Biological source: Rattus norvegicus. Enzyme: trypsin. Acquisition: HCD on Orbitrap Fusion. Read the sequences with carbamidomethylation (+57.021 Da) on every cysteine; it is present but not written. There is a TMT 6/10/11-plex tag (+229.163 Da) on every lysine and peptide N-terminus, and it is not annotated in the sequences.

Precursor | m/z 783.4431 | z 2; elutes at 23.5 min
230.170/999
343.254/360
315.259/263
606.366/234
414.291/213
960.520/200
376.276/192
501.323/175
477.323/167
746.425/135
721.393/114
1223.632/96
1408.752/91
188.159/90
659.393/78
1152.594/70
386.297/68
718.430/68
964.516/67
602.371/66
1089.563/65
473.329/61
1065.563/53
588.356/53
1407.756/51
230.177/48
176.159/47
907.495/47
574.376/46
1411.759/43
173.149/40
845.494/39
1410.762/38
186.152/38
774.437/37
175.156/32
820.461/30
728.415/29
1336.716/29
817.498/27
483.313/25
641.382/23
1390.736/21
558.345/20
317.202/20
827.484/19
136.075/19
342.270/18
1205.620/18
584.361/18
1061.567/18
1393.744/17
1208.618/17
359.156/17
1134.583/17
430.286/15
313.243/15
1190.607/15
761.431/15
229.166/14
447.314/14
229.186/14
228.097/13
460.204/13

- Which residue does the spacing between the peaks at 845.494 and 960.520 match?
  The spacing of 115.026 matches aspartate (D), whose residue mass is 115.027.

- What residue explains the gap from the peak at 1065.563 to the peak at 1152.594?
  A residue mass of 87.032, that of serine (S), matches the observed gap of 87.031.

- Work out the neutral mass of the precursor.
  Neutral mass: 1564.872 Da; formula: (m/z − 1.00728) × 2.

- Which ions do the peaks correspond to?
  376.276 y1
477.323 y2
606.366 y3
721.393 y4
820.461 y5
907.495 y6
964.516 y7
1065.563 y8
1152.594 y9
1223.632 y10
343.254 b1
414.291 b2
501.323 b3
602.371 b4
659.393 b5
746.425 b6
845.494 b7
960.520 b8
1089.563 b9
1190.607 b10
588.356 y3-H2O
1134.583 y9-H2O
1205.620 y10-H2O
483.313 b3-H2O
584.361 b4-H2O
641.382 b5-H2O
728.415 b6-H2O
827.484 b7-H2O
315.259 a1
386.297 a2
473.329 a3
574.376 a4
718.430 a6
817.498 a7
1061.567 a9
774.437 p-H2O^2+
359.156 GSVD internal
230.170 intact tag

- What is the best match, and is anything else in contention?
  LASTGSVDETK
Conf.: 0.99